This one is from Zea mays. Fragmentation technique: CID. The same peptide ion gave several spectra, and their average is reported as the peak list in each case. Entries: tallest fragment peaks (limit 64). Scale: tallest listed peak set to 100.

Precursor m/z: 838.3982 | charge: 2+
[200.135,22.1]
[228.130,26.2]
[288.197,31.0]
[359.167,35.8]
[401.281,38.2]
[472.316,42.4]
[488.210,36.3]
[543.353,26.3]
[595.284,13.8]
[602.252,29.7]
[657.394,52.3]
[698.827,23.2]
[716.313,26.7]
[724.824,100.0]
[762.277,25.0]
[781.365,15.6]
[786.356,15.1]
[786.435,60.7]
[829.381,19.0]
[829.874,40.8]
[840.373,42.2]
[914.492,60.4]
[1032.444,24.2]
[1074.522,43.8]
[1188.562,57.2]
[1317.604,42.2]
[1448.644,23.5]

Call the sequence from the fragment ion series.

The precursor has m/z 838.3982 and charge 2+, which gives a neutral mass of 1674.782 Da.

y series (read from the C-terminus; start 19.018, water plus a proton):
y2 288.197: +269.179 = a mass that would fit L/I + R
y3 401.281: +113.084 = L/I
y4 472.316: +71.035 = A
y5 543.353: +71.037 = A
y6 657.394: +114.041 = N
y7 786.435: +129.041 = E
y8 914.492: +128.057 = Q
y 1074.522: +160.030 = a mass that would fit C + G
y 1188.562: +114.040 = N
y 1317.604: +129.042 = E
y 1448.644: +131.040 = M
Remaining mass between the last y ion and MH+: 227.15 = a mass that would fit A + R, or K + V, or L/I + N, or Q + V

b series read N-terminus first; origin at a proton (1.007):
b2 228.130: +227.123 = a mass that would fit A + R, or L/I + N, or Q + V
b3 359.167: +131.037 = M
b4 488.210: +129.043 = E
b5 602.252: +114.042 = N
b 762.277: +160.025 = a mass that would fit C + G

Partial sequence: {227.123}MEN{160.025}QENAAL{269.179}. I and L are not distinguished.

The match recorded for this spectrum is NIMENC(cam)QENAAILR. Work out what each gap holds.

Gap 227.123 -> NI (227.127)
Gap 160.025 -> C(cam) (160.031)
Gap 269.179 -> LR (269.185)
Peptide mass: 1674.782 Da (calculated).

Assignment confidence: 99%
Peak identities: {"724.824": "y12++", "786.435": "y7+", "914.492": "y8+", "1188.562": "y10+", "657.394": "y6+", "1074.522": "y9+", "472.316": "y4+", "1317.604": "y11+", "829.874": "prec-NH3++", "401.281": "y3+", "488.210": "b4+", "359.167": "b3+", "288.197": "y2+", "602.252": "b5+", "716.313": "y12-NH3++", "543.353": "y5+", "228.130": "b2+", "762.277": "b6+", "1448.644": "y12+", "200.135": "a2+", "829.381": "prec-H2O++", "781.365": "y13++"}